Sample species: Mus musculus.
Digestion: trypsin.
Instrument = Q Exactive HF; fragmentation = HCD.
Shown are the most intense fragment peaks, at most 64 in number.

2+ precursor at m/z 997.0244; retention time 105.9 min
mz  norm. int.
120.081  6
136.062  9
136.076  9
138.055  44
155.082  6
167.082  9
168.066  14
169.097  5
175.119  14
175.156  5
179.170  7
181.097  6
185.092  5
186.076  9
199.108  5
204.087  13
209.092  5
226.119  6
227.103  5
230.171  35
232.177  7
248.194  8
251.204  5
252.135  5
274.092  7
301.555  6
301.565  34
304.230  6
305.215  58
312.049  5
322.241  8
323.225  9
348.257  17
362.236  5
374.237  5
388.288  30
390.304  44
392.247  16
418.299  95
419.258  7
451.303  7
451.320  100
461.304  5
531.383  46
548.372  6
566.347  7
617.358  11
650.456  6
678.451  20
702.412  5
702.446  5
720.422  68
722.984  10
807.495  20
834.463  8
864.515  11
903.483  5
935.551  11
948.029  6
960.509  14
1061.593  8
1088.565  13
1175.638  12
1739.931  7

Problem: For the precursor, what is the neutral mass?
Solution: Neutral mass: 1992.034 Da; formula: (m/z − 1.00728) × 2.

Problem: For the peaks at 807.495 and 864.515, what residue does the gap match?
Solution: Peak-to-peak difference 57.020; matches glycine (G), residue mass 57.021.

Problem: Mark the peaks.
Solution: 451.32 (y1), 418.30 (b1), 720.42 (y4), 305.22 (cleaved tag), 531.38 (b2), 390.30 (a1), 678.45 (b3), 807.50 (b4), 960.51 (y7-H3PO4), 1088.57 (y9-H3PO4), 1175.64 (b9-H3PO4), 935.55 (b6), 864.52 (b5), 1061.59 (b8-H3PO4), 834.46 (y5), 566.35 (y2), 120.08 (F immonium), 155.08 (int PG), 948.03 (prec-H3PO4^2), 650.46 (a3), 903.48 (y6-H3PO4), 702.41 (y4-H2O)

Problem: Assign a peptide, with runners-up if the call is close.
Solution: [TMTpro]-LLFEGAGS[Phospho]NPGDK[TMTpro] [99%]

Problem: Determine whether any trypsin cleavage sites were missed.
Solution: Missed cleavages: none.

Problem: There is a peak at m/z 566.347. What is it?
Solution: The peak at m/z 566.347 comes from y2, that is, the last 2 residues (DK), charge 1+.